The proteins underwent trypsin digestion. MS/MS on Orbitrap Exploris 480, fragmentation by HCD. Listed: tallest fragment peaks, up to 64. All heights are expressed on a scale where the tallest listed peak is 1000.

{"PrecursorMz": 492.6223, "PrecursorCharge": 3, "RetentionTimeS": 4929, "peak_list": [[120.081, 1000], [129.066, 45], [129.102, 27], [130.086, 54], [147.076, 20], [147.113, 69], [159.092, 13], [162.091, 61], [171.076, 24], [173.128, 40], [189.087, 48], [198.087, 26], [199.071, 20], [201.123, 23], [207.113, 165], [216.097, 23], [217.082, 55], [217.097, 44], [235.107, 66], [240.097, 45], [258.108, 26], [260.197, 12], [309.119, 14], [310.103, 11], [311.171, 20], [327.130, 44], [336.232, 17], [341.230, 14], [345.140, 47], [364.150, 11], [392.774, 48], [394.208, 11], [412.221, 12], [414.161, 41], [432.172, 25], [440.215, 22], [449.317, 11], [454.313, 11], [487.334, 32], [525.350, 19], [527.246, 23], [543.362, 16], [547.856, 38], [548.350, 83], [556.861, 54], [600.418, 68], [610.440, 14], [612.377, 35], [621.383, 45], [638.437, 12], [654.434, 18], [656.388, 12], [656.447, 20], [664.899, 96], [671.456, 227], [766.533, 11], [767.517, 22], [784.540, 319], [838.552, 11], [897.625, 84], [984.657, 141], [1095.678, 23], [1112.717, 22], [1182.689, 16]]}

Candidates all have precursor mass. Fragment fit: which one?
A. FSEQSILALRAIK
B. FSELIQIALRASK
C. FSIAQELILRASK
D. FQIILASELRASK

The peptide is FSEQSILALRAIK (A).

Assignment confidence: firm, 99%
Annotation: F immonium (120.08); y7 (784.54); y6 (671.46); a2 (207.11); y9 (984.66); y12 2+ (664.90); y8 (897.63); y10-NH3 2+ (548.35); y1 (147.11); y5 (600.42); b2 (235.11); SE internal (217.08); y10 2+ (556.86); y1-NH3 (130.09); SE-CO internal (189.09); y7 2+ (392.77); SEQ internal (345.14); EQ-H2O internal (240.10); y11 2+ (621.38); SEQ-H2O internal (327.13); b2-H2O (217.10); SI-CO internal (173.13); y10-H2O 2+ (547.86); y11-H2O 2+ (612.38); y4 (487.33); y1-H2O (129.10); QS-H2O internal (198.09); EQ internal (258.11); SEQS internal (432.17); QS internal (216.10); SI internal (201.12); y10 (1112.72); y7-NH3 (767.52); SE-H2O internal (199.07); y6-NH3 (654.43); y6 2+ (336.23); ALR internal (341.23); y2 (260.20); b3 (364.15); y8 2+ (449.32); LALR internal (454.31)